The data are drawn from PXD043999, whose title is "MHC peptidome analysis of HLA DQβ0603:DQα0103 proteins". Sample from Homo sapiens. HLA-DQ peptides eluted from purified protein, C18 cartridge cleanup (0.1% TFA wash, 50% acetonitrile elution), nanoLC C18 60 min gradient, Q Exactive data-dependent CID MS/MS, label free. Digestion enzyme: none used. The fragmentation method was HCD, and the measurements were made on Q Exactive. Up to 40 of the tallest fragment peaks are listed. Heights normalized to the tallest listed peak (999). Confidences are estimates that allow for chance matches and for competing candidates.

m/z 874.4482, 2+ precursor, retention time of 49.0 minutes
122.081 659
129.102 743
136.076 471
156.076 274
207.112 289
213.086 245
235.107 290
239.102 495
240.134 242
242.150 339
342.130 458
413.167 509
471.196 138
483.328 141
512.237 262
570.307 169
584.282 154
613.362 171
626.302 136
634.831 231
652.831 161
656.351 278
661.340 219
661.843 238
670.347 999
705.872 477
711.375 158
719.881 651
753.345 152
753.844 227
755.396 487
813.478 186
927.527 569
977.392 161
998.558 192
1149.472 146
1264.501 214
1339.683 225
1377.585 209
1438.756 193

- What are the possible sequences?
  KELNKSINPDEAVAYG
Match confidence: secure
Alternative assignments: nothing close

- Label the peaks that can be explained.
  imm. Y at 136.076, int. AY-CO at 207.112, int. PD at 213.086, int. AY at 235.107, y2 at 239.102, b2-H2O at 240.134, int. AVA at 242.150, int. PDE at 342.130, int. PDEA at 413.167, int. PDEAV at 512.237, b10^2+ at 570.307, b5 at 613.362, b11^2+ at 634.831, b12-H2O^2+ at 661.340, b12-H2O^2+ isotope at 661.843, b12^2+ at 670.347, b13-NH3^2+ at 711.375, b13^2+ at 719.881, b14^2+ at 755.396, b7 at 813.478, b8 at 927.527, b12 at 1339.683, b13 at 1438.756

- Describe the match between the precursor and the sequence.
  The mass error is +1.7 ppm, as the calculated m/z is 874.4467.

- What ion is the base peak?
  The signal at m/z 670.347 is annotated b12^2+: the first 12 residues (KELNKSINPDEA), charge 2+.

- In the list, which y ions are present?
  y2.

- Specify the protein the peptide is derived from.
  Heat shock-related 70 kDa protein 2 (HSPA2, P54652), residues 360 to 375 (not unique: other genes encoding it, 2).